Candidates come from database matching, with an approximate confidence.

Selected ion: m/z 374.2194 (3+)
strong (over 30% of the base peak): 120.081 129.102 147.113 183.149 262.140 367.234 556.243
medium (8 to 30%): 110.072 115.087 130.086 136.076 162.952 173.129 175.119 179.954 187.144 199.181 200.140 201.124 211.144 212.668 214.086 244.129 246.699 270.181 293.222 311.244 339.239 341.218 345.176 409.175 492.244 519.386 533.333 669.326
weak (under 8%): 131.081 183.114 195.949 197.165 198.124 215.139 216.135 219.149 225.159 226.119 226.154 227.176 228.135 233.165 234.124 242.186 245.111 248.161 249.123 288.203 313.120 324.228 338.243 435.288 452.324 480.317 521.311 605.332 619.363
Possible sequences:
1. IKPILFM[Oxidation]N[Deamidated]K 0.99
PTMs: oxidation on M7 and deamidation on N8
Elemental formula: C53H89N11O13S
Matched intensity: 47%
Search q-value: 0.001
Annotation:
ion	m/z
y1 +K	147.113
y2 +N[Deamidated]	262.140
y3 +M[Oxidation]	409.175
y4 +F	556.243
y5 +L	669.326
b2 +IK	242.186
b3 +P	339.239
b4 +I	452.324
y1-H2O	129.102
y1-NH3	130.086
y2-H2O	244.129
y2-NH3	245.111
y3-CH4SO	345.176
y4-CH4SO	492.244
y5-CH4SO	605.332
b2-NH3	225.159
a3	311.244
internal-PIL	324.228
F immonium	120.081

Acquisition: Species listed for the study: Spodoptera frugiperda and Trichoplusia ni. Conditions of this sample: strain: Sf21; material: cells; extract: tryptic peptides, high pH reversed-phase prefractionated; method: MaxQuant Andromeda peak list, HCD FTMS. Digest: trypsin. Processing: isotope clusters collapsed and converted to charge 1; other peaks left as measured.